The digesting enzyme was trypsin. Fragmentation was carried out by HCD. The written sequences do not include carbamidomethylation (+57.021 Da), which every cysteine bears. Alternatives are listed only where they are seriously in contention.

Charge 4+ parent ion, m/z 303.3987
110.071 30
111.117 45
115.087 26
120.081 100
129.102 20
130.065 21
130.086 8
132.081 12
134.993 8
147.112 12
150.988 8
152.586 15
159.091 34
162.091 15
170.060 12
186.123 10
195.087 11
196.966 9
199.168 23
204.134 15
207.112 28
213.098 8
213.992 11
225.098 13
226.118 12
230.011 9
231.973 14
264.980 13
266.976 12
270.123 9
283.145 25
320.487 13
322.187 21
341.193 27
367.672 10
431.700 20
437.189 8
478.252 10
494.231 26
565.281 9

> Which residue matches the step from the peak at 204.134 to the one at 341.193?
They sit 137.059 apart, and that matches histidine (H) (residue mass 137.059).

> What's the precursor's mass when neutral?
1209.566 Da, obtained as 4 × (m/z − 1.00728).

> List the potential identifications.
{"FSPQWSHHGK": "99%"}

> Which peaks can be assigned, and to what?
110.071	imm. H
120.081	imm. F
129.102	y1-H2O
130.086	y1-NH3
147.112	y1
159.091	imm. W
186.123	y2-H2O
195.087	HG internal
204.134	y2
207.112	a2
225.098	SH internal
226.118	PQ internal
283.145	y5²⁺
341.193	y3
367.672	y6-NH3²⁺
431.700	y7-NH3²⁺
478.252	y4
565.281	y5

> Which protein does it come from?
B-cell receptor CD22 (CD22, P20273), residues 206 to 215.

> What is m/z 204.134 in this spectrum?
Peak at m/z 204.134, assigned y2: the last 2 residues (GK), charge 1+.

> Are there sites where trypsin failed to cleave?
None were missed.